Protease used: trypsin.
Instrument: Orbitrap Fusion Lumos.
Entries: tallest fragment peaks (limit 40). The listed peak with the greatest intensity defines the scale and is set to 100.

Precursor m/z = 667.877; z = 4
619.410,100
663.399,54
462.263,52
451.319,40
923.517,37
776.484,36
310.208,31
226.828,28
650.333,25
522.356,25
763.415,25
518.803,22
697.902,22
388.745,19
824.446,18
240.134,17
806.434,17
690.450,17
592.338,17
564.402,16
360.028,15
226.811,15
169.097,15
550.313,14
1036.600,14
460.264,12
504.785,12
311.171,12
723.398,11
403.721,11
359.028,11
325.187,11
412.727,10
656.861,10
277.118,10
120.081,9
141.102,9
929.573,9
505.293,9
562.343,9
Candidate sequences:
1. [TMTpro]-TGSLIM[Oxidation]IFEVEGAAPAAAPAK[TMTpro] [99%]
Modifications: a TMTpro tag on the N-terminus, oxidation on M6 and a TMTpro tag on K21
Explained intensity: 53%
Backbone bonds with an ion: 10 of 20
Order not shown by the fragments: T1-S3, F8-A14, P15-A17
Labelled peaks:
y1+ 451.319
y2+ 522.356
y3+ 619.410
y3++ 310.208
y4+ 690.450
y7+ 929.573
b3+ 550.313
b4+ 663.399
b5+ 776.484
b6+ 923.517
b7+ 1036.600
int. AP-CO 141.102
int. AP 169.097
int. AAP 240.134
int. FE 277.118
int. AAPA 311.171
imm. F 120.081